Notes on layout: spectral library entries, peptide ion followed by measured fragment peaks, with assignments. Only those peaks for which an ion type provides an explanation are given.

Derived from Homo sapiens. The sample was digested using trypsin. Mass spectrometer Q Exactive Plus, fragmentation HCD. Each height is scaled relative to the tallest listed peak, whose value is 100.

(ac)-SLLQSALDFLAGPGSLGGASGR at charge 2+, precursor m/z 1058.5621
175.119 12 y1
201.123 5 int(SL)
225.123 30 b2-H2O
242.150 10 int(LQ)
243.134 25 b2
319.170 6 y3
328.221 6 a3
356.219 54 b3
484.278 11 b4
504.249 12 y6
553.295 22 b5-H2O
571.309 12 b5
624.338 41 b6-H2O
642.346 25 b6
755.428 34 b7
858.445 45 y10
915.465 100 y11
986.501 49 y12
1099.575 20 y13
1246.641 8 y14
1361.691 20 y15
1362.684 24 y15 M+1
1474.757 10 y16
1632.819 10 y18
Match probability: 99%

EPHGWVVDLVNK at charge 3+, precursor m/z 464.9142
102.055 28 a1
110.072 88 immonium H
129.102 100 y1-H2O
130.086 33 y1-NH3
147.113 64 y1
159.091 34 immonium W
227.103 26 b2
261.156 71 y2
360.224 33 y3
588.335 66 y5
688.314 37 b6-H2O
Match probability: 99%

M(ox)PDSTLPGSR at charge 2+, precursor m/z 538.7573
86.097 80 immonium L/I
175.119 43 y1
181.097 28 b2-CH4SO
213.087 10 int(PD)
215.139 8 int(TL)
217.100 11 a2
245.096 15 b2
262.152 8 y2
296.124 9 b3-CH4SO
319.173 9 y3
399.199 12 y4-NH3
416.225 98 y4
465.239 13 y9²⁺
506.757 100 prec-CH4SO²⁺
529.313 22 y5
529.750 28 prec-H2O²⁺
630.357 20 y6
717.388 45 y7
832.415 37 y8
929.470 23 y9
Match probability: 99%

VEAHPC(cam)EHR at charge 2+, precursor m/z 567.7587
84.045 4 immonium E-H2O
110.072 71 immonium H
158.092 3 y1-NH3
175.119 35 y1
181.109 16 int(AH-CO)
201.124 12 a2
209.103 20 int(AH)
229.118 16 b2
300.157 4 b3
312.178 17 y2
338.146 4 int(EAH)
349.655 7 y5²⁺
409.176 4 y6-H2O²⁺
409.221 20 a4
418.185 17 y6²⁺
437.214 15 b4
453.703 10 y7²⁺
509.218 5 y8-H2O²⁺
518.227 7 y8²⁺
601.253 4 y4
681.280 5 y5-NH3
698.304 100 y5
835.367 6 y6
906.399 9 y7
Match probability: 99%

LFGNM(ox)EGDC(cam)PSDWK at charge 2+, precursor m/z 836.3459
120.081 79 immonium F
129.102 43 y1-H2O
130.087 19 y1-NH3
147.113 41 y1
159.092 24 immonium W
233.165 100 a2
261.160 37 b2
318.182 12 b3
319.107 12 int(GNM(ox))
319.141 12 int(FGN)
333.192 80 y2
448.220 15 y3
632.303 81 y5
792.334 43 y6
907.359 13 y7
964.383 62 y8
1093.423 38 y9
1240.454 14 y10
1411.525 31 y12
Match probability: 99%